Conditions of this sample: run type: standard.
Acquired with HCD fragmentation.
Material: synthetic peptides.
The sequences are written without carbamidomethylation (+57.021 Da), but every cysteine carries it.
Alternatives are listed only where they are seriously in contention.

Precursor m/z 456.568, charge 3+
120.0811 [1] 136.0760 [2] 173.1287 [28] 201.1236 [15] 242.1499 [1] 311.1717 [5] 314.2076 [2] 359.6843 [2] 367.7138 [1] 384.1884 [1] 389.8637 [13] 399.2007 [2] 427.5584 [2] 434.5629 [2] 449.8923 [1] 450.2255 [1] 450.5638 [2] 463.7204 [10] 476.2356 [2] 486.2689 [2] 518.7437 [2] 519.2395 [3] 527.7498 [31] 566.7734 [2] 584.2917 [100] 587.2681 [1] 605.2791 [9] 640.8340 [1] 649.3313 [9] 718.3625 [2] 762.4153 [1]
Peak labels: 136.0760 [imm Y], 173.1287 [a2], 201.1236 [b2], 242.1499 [internal-LQ], 314.2076 [b3], 389.8637 [y9^3+], 399.2007 [y6^2+], 427.5584 [y10^3+], 450.5638 [prec-18^3+], 463.7204 [y7^2+], 518.7437 [y8-18^2+], 519.2395 [y8-17^2+], 527.7498 [y8^2+], 584.2917 [y9^2+], 640.8340 [y10^2+]
Match: SLLQEESYRSR
Posterior probability: 99%
Bonds covered: 5 of 10
Measured neutral mass: 1366.682 Da
Stretches of unproven order: E6-R11